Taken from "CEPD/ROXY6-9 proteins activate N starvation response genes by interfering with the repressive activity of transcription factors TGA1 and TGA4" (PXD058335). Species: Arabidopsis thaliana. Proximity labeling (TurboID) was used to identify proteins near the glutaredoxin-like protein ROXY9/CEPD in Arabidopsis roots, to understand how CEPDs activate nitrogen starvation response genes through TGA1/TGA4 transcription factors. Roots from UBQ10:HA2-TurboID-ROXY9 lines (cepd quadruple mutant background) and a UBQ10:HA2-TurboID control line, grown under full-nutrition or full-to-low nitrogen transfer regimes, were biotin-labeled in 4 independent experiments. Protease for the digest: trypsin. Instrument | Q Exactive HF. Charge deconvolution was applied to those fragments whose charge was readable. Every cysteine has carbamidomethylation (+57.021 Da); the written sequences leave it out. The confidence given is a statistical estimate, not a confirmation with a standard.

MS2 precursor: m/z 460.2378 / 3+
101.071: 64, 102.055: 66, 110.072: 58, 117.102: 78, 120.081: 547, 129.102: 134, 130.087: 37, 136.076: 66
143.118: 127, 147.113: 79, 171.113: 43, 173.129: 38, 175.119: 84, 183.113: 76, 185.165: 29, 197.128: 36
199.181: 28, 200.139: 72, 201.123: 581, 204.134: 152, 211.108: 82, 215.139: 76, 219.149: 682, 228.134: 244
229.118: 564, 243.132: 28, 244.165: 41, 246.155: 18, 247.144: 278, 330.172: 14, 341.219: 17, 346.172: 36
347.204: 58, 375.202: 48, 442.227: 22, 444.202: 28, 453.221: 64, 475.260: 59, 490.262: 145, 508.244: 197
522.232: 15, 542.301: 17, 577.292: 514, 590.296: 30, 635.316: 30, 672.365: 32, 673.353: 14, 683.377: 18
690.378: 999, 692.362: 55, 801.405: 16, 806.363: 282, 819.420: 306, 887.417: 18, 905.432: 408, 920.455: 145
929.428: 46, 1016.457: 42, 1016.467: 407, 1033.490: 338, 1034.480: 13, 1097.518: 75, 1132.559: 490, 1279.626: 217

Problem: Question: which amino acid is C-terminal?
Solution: Lysine [K].

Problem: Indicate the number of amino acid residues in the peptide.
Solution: Number of residues: 12.

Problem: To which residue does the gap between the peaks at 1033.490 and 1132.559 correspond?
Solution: Taking the difference yields 99.069, in agreement with valine (V), residue mass 99.068.

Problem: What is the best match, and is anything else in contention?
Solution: VFVQVDTDRDGK (prob. 99%)

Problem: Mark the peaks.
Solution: y1 = 147.113 | y2 = 204.134 | y4 = 475.260 | y6^2 = 346.172 | y7 = 806.363 | y8 = 905.432 | y8^2 = 453.221 | y9 = 1033.490 | y10 = 1132.559 | y11 = 1279.626 | b2 = 247.144 | y1-H2O = 129.102 | y1-NH3 = 130.087 | y9-NH3 = 1016.467 | y9-H2O^2 = 508.244 | b8-NH3 = 887.417 | a2 = 219.149 | internal-VQ-CO = 200.139 | internal-VQ = 228.134 | internal-FVQ = 375.202 | internal-VQVD = 442.227 | imm Q = 101.071 | imm F = 120.081

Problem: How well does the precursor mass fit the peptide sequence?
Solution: The computed m/z is 460.2369; the error is therefore +2.0 ppm.

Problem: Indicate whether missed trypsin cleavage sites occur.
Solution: Yes; the enzyme missed 1, after R9.

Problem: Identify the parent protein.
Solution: Calcium-binding EF hand family protein (AN1_LOCUS2300, A0A654ECX6), residues 431 to 442; it is shared, with other genes numbering 4.

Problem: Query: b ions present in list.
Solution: b2.